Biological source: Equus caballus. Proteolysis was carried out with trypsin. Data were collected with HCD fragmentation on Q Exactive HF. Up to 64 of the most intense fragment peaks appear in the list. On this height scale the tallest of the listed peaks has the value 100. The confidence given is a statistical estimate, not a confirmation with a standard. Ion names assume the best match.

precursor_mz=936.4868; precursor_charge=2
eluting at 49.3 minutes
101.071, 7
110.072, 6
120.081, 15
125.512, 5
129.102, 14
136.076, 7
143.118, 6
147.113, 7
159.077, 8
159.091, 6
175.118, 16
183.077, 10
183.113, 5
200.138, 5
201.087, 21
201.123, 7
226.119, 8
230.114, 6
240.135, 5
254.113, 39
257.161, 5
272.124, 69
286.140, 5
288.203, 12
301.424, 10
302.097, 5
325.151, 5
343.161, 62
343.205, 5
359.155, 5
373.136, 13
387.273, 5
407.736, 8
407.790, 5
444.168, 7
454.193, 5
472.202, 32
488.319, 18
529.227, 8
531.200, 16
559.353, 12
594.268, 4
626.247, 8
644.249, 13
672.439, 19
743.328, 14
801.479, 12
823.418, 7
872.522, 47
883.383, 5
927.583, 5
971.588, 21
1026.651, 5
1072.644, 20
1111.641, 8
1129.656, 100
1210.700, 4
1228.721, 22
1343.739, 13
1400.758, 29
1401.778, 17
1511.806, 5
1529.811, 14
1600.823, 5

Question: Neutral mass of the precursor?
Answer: Evaluating 2 × (m/z − 1.00728) gives 1870.959 Da.

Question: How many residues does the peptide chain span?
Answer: 19 residues long.

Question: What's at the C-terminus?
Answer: Arginine, R.

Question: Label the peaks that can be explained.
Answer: [(159.077, "int(SA)"), (175.118, "y1"), (183.077, "b2-H2O"), (183.113, "int(TV-H2O)"), (201.087, "b2"), (201.123, "int(TV)"), (230.114, "int(SAA)"), (254.113, "b3-H2O"), (272.124, "b3"), (288.203, "y2"), (302.097, "int(EGD)"), (325.151, "b4-H2O"), (343.161, "b4"), (359.155, "int(SAAE)"), (373.136, "int(AEGD)"), (387.273, "y3"), (454.193, "b5-H2O"), (472.202, "b5"), (488.319, "y4"), (529.227, "b6"), (559.353, "y5"), (626.247, "b7-H2O"), (644.249, "b7"), (672.439, "y6"), (743.328, "b8"), (801.479, "y7"), (872.522, "y8"), (883.383, "b10-H2O"), (971.588, "y9"), (1072.644, "y10"), (1111.641, "y11-H2O"), (1129.656, "y11"), (1210.700, "y12-H2O"), (1228.721, "y12"), (1343.739, "y13"), (1400.758, "y14"), (1511.806, "y15-H2O"), (1529.811, "y15")]

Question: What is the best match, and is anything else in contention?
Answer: [Acetyl]-ASAAEGDVGTVAELATVLR (confident, 99%)

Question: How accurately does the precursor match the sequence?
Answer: Error -2.4 ppm vs. calculated m/z 936.4891.

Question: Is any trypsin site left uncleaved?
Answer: There are none.